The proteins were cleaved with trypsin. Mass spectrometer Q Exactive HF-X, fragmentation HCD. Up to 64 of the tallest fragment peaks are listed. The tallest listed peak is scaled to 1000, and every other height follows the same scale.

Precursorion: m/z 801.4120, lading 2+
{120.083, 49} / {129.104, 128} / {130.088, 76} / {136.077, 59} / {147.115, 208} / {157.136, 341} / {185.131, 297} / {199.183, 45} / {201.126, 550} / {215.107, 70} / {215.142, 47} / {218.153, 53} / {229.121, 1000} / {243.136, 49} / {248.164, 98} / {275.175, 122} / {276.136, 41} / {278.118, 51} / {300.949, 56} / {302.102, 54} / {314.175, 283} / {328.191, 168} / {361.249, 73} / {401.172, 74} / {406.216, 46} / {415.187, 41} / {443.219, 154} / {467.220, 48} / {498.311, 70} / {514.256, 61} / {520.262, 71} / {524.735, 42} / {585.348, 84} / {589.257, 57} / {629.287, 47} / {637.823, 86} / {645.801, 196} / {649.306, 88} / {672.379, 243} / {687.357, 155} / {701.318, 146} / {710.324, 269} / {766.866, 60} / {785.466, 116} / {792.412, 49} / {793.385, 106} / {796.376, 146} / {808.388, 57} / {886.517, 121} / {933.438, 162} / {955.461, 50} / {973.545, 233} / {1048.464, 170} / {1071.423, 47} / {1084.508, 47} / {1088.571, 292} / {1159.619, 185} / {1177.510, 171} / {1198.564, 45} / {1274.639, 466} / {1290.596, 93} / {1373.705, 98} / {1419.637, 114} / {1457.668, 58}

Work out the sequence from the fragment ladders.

A precursor at m/z 801.4120 with charge 2+ means a neutral mass of 1600.809 Da.

y fragments, read from the C-terminus, starting with one water and one proton (19.018):
y1 147.115: +128.097 = K
y2 248.164: +101.049 = T
y3 361.249: +113.085 = L/I
y4 498.311: +137.062 = H
y5 585.348: +87.037 = S
y6 672.379: +87.031 = S
y7 785.466: +113.087 = L/I
y8 886.517: +101.051 = T
y9 973.545: +87.028 = S
y10 1088.571: +115.026 = D
y11 1159.619: +71.048 = A
y12 1274.639: +115.020 = D
y13 1373.705: +99.066 = V
Remaining mass between the last y ion and MH+: 228.11 = a gap that may be D + L/I, or E + V, or M + P (this step gives no order)

b ions: N-terminus first, starting mass one proton (1.007):
b2 229.121: +228.114 = a gap that may be D + L/I, or E + V (this step gives no order)
b3 328.191: +99.070 = V
b4 443.219: +115.028 = D
b5 514.256: +71.037 = A
b6 629.287: +115.031 = D

Combined: {228.114}VDADSTLSSHLTK. These steps give only the mass of each gap. Read L as L or I.

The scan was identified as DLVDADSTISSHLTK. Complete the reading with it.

DL weighs 228.111, for the gap of 228.114.
The whole peptide comes to 1600.794 Da, against 1600.809 measured.

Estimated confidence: firm
Peak annotations: b2+ at 229.121 | a2+ at 201.126 | y12+ at 1274.639 | y10+ at 1088.571 | y6+ at 672.379 | y9+ at 973.545 | y1+ at 147.115 | y11+ at 1159.619 | b3+ at 328.191 | y13++ at 687.357 | b4+ at 443.219 | y1-H2O+ at 129.104 | y8+ at 886.517 | y7+ at 785.466 | y2+ at 248.164 | y13+ at 1373.705 | y12++ at 637.823 | y5+ at 585.348 | y1-NH3+ at 130.088 | internal VDAD at 401.172 | y3+ at 361.249 | y4+ at 498.311 | internal VD at 215.107 | b5+ at 514.256 | internal DAD at 302.102 | parent-H2O++ at 792.412 | internal TI at 215.142 | b6+ at 629.287
Probable second peptide in the scan: AIELEDHFENMGAK/2 at m/z 802.38, with b2+ at 185.131 | y2+ at 218.153 | y3+ at 275.175 | b3+ at 314.175 | y4+ at 406.216 | y5+ at 520.262 | y6+ at 649.306 | y7+ at 796.376 | y8+ at 933.438 | b8+ at 955.461 | y9+ at 1048.464 | b9+ at 1084.508 | y10+ at 1177.510 | y11+ at 1290.596 | y12+ at 1419.637